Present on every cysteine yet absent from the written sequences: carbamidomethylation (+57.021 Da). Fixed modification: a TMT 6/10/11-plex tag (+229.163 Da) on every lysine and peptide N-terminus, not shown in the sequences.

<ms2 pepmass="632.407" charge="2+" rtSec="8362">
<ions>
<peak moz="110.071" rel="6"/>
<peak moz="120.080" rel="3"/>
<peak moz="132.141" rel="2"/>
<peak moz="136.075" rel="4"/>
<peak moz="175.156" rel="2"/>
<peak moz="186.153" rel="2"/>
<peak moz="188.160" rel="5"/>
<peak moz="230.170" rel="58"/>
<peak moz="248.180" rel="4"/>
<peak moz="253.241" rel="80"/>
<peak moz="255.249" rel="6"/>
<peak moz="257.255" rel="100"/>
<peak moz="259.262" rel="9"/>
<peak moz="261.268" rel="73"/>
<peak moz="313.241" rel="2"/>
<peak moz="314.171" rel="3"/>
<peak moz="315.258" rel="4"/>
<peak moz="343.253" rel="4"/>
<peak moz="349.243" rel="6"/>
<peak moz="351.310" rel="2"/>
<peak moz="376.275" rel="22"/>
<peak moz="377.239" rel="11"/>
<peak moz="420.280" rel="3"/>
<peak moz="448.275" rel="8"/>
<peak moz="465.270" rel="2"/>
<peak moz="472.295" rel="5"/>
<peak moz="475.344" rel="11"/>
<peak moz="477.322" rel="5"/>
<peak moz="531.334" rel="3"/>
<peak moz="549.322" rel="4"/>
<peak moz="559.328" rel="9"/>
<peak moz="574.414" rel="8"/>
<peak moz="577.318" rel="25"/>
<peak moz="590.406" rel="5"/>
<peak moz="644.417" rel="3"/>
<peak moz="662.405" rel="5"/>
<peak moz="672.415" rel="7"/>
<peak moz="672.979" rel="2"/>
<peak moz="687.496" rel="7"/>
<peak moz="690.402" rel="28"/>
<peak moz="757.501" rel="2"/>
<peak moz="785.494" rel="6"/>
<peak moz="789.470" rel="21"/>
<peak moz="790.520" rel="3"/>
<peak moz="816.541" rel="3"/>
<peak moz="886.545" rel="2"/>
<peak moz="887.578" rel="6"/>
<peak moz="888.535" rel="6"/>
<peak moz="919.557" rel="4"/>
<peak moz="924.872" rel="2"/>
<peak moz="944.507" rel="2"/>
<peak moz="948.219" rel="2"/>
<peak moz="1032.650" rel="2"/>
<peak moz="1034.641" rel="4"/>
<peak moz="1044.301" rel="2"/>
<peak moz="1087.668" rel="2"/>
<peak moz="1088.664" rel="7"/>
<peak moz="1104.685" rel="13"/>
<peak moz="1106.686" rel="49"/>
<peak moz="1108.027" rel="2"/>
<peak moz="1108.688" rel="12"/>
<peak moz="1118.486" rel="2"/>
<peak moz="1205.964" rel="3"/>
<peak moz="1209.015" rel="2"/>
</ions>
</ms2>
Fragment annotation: 376.275 y1 +K, 475.344 y2 +V, 574.414 y3 +V, 687.496 y4 +L, 816.541 y5 +E, 887.578 y6 +A, 377.239 b1 +F, 448.275 b2 +A, 577.318 b3 +E, 690.402 b4 +L, 789.470 b5 +V, 888.535 b6 +V, 349.243 a1, 420.280 a2, 549.322 a3, 662.405 a4, 314.171 internal AEL, 120.080 immonium F, 230.170 whole tag
Interpretation: FAELVVK (confidence 99%)
Elemental formula: C55[13C]8H104N10[15N]2O14; Protein's organism: Mytilus galloprovincialis

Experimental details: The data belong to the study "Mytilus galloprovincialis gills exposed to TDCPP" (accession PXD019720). The specimen is from Mytilus galloprovincialis. Sample conditions: run type: fraction series; material: gills; mixed conditions: control, solvent control (acetone) and TDCPP 10 µg/L at 7 and 28 days; extract: high pH reversed-phase peptide fraction; fraction: fraction 7. Cleaved with trypsin. Spectra from LTQ Orbitrap Elite.